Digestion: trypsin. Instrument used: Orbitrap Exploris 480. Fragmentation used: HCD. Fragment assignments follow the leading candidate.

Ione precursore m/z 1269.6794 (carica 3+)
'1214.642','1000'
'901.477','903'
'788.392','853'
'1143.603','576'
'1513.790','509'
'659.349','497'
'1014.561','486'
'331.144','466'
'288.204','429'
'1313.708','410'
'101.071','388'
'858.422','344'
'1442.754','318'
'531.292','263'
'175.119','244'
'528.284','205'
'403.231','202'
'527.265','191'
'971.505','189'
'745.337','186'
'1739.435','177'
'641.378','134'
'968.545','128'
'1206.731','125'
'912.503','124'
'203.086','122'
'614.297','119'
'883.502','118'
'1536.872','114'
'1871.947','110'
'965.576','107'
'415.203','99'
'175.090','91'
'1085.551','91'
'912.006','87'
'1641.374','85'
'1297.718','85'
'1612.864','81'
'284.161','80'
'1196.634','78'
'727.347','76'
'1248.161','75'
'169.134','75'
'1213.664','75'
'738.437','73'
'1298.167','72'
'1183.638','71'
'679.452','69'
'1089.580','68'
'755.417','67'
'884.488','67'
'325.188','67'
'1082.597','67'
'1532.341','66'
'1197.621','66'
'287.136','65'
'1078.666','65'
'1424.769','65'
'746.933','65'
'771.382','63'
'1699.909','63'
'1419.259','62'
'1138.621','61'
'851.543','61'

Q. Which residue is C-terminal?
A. Residue: arginine (R).

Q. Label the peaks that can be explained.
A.
101.071 → Imm-Q
175.090 → a2
175.119 → y1
203.086 → b2
284.161 → internal-PVS
287.136 → internal-TAN
288.204 → y2
325.188 → internal-QPV
331.144 → b3
403.231 → y3
415.203 → internal-PVSM
527.265 → b5
528.284 → internal-PVSMI
531.292 → y4
614.297 → b6
659.349 → y5
745.337 → b7
788.392 → y6
858.422 → b8
901.477 → y7
912.006 → b17++
912.503 → b17++ M+1
968.545 → b18++
971.505 → b9
1014.561 → y8
1085.551 → b10
1089.580 → b21-NH3++
1138.621 → b22-H2O++
1143.603 → y9
1197.621 → y10-NH3
1214.642 → y10
1313.708 → y11
1442.754 → y12
1513.790 → y13
1536.872 → b14
1612.864 → y14
1871.947 → y17

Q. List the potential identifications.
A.
* MAQPVSMIINKPLITANIGDSVAEVAEILEQQDIR [99%]